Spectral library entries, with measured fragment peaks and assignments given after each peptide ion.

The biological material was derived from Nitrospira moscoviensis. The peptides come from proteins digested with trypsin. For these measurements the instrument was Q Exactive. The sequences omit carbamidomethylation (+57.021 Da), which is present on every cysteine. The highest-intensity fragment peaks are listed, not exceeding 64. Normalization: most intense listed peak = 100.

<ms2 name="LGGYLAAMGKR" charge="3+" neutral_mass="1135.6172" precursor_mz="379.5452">
<x>84.08 86.10 87.04 89.06 91.05 98.06 99.04 104.05 110.07 112.09 115.09 116.07 120.08 129.10 130.06 132.08 133.09 136.07 141.10 143.08 143.12 147.11 159.09 161.09 170.06 171.11 175.12 177.11 185.16 187.11 187.14 189.09 191.08 197.13 215.14 232.14 236.88 242.15 251.05 253.88 254.89 278.11 283.17 301.04 308.81 312.18 322.19 345.22 367.67 398.25 432.25 459.24 473.28 491.27 516.27 562.31 586.36 633.34 647.30 716.32 717.30 734.34 746.43 833.40</x>
<rel_int>9.3 100.0 3.1 8.5 3.0 6.6 8.7 8.4 11.5 3.1 3.7 29.2 10.8 11.4 2.8 4.3 11.9 14.1 2.6 17.6 12.5 3.1 3.6 13.5 8.8 5.5 23.5 7.3 18.6 3.3 9.6 5.7 5.8 4.2 3.6 3.8 6.0 3.1 41.9 3.2 8.4 4.4 54.7 2.8 3.9 4.1 3.3 4.5 2.6 6.0 2.6 3.7 6.4 3.0 17.1 4.4 5.6 7.5 6.3 3.5 3.0 21.2 3.1 3.1</rel_int>
<assignment>"Imm-K-NH3" "Imm-L/I" "" "" "" "" "" "Imm-M" "" "Imm-R-NH3" "" "" "" "" "" "" "" "Imm-Y" "" "" "a(2)" "" "" "" "" "b(2)" "y(1)" "" "" "" "" "" "" "" "" "" "" "" "" "" "" "int GGY" "" "" "" "" "" "" "" "" "" "" "" "y(4)" "" "y(5)" "" "y(6)" "" "" "" "" "y(7)" ""</assignment>
</ms2>
Probability correct: 99%